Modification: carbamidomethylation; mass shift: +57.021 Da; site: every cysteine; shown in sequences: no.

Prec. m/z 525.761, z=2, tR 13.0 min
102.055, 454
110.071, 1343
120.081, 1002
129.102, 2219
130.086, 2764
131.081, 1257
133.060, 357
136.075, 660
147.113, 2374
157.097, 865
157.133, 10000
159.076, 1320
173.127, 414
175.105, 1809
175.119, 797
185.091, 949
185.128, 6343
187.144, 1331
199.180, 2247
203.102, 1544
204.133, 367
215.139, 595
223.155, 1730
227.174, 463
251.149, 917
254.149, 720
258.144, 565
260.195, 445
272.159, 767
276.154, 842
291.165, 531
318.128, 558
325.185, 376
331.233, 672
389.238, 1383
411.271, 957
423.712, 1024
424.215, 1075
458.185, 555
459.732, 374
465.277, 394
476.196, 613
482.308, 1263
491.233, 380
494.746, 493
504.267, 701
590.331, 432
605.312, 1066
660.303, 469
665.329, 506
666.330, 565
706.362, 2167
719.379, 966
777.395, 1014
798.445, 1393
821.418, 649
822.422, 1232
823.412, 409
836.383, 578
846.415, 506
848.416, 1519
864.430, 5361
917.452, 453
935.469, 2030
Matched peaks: y1 +K 147.113, y2 +L 260.195, y3 +A 331.233, y5 +CV 590.331, y6 +E 719.379, y7 +E 848.416, b2 +TT 203.102, y1-H2O 129.102, y1-NH3 130.086, b2-H2O 185.091, a2 175.105, Imm-E 102.055
Top hit: TTEECVALK
Chance of being right: 0.99
Modified residues: only the fixed ones; Molecular formula: C43H75N11O17S; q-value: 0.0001; Precursor neutral mass: 1049.507 Da; Order not shown by the fragments: C5-V6

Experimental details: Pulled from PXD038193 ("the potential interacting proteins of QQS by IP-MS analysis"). Organism(s): Arabidopsis thaliana. Recorded for this sample: material: anthers; time: flower stage 12-15; genotype: QQS overexpression (35S:QQS-GFP); extract: anti-GFP immunoprecipitation. Proteins were subjected to digestion with trypsin. The mass spectrometer used was LTQ, with HCD as the fragmentation method.